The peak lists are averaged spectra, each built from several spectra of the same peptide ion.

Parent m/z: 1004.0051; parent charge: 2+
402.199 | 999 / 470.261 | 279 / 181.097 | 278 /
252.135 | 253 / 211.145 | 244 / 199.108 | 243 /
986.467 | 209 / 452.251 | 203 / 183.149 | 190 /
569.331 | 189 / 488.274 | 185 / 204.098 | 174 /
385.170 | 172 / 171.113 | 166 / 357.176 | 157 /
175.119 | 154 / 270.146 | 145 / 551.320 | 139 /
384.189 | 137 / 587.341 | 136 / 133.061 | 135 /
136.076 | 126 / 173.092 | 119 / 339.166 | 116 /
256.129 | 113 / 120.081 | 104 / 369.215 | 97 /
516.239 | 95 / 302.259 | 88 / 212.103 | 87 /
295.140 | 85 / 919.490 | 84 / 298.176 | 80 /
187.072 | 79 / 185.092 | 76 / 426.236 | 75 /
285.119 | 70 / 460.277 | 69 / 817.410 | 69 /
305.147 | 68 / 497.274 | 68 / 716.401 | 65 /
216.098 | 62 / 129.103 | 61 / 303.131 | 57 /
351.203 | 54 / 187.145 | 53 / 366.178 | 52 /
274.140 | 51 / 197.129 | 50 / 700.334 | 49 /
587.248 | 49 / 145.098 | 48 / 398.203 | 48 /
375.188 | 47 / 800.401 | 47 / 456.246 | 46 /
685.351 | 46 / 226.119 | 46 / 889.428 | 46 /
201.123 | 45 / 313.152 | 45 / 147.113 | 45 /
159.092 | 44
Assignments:
| m/z | ion |
|---|---|
| 402.199 | y4 |
| 470.261 | b5-H2O |
| 181.097 | internal PT-H2O |
| 252.135 | internal PTA-H2O |
| 199.108 | internal PT |
| 569.331 | b6-H2O |
| 488.274 | b5 |
| 204.098 | y2 |
| 385.170 | y4-NH3 |
| 171.113 | internal PT-CO |
| 357.176 | b4-H2O |
| 270.146 | internal PTA |
| 384.189 | y4-H2O |
| 587.341 | b6 |
| 133.061 | y1 |
| 173.092 | b2 |
| 256.129 | b3-H2O |
| 120.081 | immonium F |
| 516.239 | y5 |
| 212.103 | internal NP |
| 295.140 | internal NPT-H2O |
| 919.490 | b9 |
| 187.072 | y2-NH3 |
| 285.119 | internal TSN-H2O |
| 460.277 | a5 |
| 817.410 | y8 |
| 305.147 | y3 |
| 716.401 | b7-H2O |
| 303.131 | internal TSN |
| 274.140 | b3 |
| 145.098 | a2 |
| 375.188 | b4 |
| 313.152 | internal NPT |
Possible peptides: {"TATTLVFNAN[Deamidated]GVLTSNPTAN": 0.95}
Formula: C86H139N23O32 | Calculated monoisotopic mass: 2005.9956 Da | Matched intensity: 65% | Bonds covered: 12 of 19

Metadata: The sample was obtained from Escherichia coli. Precursors were fragmented using HCD.